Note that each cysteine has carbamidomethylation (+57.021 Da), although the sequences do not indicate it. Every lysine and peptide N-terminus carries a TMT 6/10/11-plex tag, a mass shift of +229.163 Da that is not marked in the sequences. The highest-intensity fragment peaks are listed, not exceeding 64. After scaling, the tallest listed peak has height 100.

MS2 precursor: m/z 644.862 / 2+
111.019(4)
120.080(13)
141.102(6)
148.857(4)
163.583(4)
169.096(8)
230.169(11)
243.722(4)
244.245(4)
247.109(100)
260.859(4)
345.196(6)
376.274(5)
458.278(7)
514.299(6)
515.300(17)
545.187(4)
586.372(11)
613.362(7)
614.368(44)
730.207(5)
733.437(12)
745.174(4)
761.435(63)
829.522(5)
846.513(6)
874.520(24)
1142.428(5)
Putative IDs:
1. DLGVFIPAPM - 0.99
Formula: C58[13C]4H98N11[15N]O15S; Intensity explained: 82%; Bond coverage: 7 of 9; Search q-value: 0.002; Neutral mass: 1287.709 Da; Specificity: one end was not made by the enzyme
Explained peaks: 247.109 y2, 345.196 b1, 458.278 b2, 515.300 b3, 614.368 b4, 761.435 b5, 874.520 b6, 586.372 a4, 733.437 a5, 141.102 int PA-CO, 169.096 int PA, 120.080 imm F, 230.169 whole tag

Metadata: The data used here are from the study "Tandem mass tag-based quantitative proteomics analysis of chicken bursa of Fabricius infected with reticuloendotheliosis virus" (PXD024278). The specimen is from Gallus gallus. Experimental condition: strain: specific-pathogen-free chicken; material: bursa of Fabricius; fraction: 5. The protease here was trypsin. Instrument: Q Exactive Plus (fragmentation by HCD).